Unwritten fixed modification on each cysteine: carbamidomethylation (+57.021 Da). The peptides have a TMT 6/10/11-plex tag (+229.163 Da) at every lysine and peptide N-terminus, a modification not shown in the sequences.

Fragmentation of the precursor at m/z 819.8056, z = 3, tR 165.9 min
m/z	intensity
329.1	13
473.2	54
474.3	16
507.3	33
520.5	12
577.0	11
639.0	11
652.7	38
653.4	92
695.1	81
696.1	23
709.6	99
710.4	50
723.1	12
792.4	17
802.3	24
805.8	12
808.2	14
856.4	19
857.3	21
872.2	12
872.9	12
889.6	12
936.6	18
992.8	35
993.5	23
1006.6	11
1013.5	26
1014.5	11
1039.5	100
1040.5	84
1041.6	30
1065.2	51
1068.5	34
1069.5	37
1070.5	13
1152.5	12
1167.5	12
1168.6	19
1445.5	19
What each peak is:
- b1, 329.1
- y2, 473.2
- y2 isotope, 474.3
- y7++, 520.5
- y8++, 577.0
- b10++, 652.7
- y10++, 695.1
- b11++, 709.6
- y12-NH3++ or y12-H2O++, 792.4
- b6, 856.4
- b14++, 872.2
- b16++, 992.8
- y7, 1039.5
- y7 isotope, 1040.5
- b8, 1068.5
- y8, 1152.5
- b9, 1167.5
Interpretation: VPEMAVPDVHLPEVQLPK as its M+1 isotope
Probability: 80%
Neutral mass: 2456.395 Da (M+1 peak)

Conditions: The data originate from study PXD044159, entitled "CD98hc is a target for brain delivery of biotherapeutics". The sample was sourced from Homo sapiens. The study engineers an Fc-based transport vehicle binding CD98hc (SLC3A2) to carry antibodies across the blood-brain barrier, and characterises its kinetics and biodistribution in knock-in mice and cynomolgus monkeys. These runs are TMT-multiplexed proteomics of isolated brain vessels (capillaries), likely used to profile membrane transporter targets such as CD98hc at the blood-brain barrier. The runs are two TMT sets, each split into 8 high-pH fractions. For digestion, trypsin was used. These are CID spectra acquired on Orbitrap Fusion. Fragments were measured at unit resolution, so match them within 0.5 m/z.